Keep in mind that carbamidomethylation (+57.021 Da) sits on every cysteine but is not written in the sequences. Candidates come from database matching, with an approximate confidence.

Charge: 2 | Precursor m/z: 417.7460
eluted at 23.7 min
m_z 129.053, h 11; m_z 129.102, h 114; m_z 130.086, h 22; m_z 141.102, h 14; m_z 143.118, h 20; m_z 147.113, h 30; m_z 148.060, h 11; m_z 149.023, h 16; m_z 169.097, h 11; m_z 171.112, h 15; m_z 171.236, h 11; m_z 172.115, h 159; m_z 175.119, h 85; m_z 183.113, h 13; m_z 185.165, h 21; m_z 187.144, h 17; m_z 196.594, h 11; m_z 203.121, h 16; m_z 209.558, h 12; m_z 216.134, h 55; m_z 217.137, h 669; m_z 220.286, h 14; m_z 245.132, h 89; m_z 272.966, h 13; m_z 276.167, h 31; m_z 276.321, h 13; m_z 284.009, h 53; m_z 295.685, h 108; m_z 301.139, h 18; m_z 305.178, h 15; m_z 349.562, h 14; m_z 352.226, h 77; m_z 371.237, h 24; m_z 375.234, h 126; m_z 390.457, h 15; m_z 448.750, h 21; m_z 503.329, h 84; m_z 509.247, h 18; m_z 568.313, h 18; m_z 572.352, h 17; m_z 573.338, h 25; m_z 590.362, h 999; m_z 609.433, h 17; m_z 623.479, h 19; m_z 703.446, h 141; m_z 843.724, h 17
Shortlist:
1. MISKVTR (prob. 99%)
Mods: none
Elemental formula: C35H67N11O10S
Calculated mass: 833.4793 Da
Precursor error: -2.2 ppm
Share of listed intensity explained: 75%
Source protein: Coatomer subunit gamma-1 (COPG1, Q9Y678)
Observed mass: 833.477 Da
Residues the ladder does not order: none
Ion assignments: 590.362 y5, 217.137 a2, 703.446 y6, 375.234 y3, 295.685 y5++, 245.132 b2, 175.119 y1, 503.329 y4, 352.226 y6++, 216.134 SK internal, 276.167 y2, 573.338 y5-NH3, 572.352 y5-H2O

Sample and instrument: The biological source of the sample is Homo sapiens. Digested with trypsin. Peptide fragmentation: HCD.